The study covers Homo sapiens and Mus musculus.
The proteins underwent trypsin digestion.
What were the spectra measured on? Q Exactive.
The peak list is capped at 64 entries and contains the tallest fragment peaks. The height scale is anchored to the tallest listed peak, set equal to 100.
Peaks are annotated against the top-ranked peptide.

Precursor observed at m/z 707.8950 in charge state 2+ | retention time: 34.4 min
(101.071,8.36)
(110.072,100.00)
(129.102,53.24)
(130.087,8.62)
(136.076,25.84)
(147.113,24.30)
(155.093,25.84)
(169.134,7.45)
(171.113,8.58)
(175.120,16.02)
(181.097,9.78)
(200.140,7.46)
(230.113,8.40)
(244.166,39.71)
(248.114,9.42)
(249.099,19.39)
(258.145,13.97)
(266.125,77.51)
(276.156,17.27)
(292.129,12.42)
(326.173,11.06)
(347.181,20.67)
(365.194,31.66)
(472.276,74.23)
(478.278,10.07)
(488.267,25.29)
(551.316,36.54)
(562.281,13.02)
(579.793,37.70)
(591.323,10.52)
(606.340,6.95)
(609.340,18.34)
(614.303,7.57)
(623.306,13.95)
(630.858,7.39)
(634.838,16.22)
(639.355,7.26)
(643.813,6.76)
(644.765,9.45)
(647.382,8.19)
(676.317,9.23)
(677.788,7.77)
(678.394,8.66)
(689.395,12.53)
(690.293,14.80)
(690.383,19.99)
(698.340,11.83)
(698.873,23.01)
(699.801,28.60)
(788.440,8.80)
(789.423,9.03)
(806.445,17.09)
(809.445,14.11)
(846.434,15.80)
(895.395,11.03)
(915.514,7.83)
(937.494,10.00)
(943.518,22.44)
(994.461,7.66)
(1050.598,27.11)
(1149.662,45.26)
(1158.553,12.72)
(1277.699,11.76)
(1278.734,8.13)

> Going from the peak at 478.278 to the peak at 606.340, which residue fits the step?
Peak-to-peak difference 128.062; matches glutamine (Q), residue mass 128.059.

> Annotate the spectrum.
147.11  y1
276.16  y2
472.28  y4
609.34  y5
809.45  y7
937.49  y8
1050.60  y9
1149.66  y10
1277.70  y11
639.36  y11²⁺
266.13  b2
365.19  b3
478.28  b4
606.34  b5
806.45  b7
943.52  b8
634.84  b11²⁺
129.10  y1-H2O
130.09  y1-NH3
258.15  y2-H2O
591.32  y5-H2O
690.38  y6-H2O
630.86  y11-NH3²⁺
248.11  b2-H2O
249.10  b2-NH3
347.18  b3-H2O
788.44  b7-H2O
789.42  b7-NH3
915.51  a8
230.11  int(QT)
326.17  int(PVE)
101.07  Q immonium
110.07  H immonium

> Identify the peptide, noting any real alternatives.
{"HQVIQTVHPVEK": 0.99}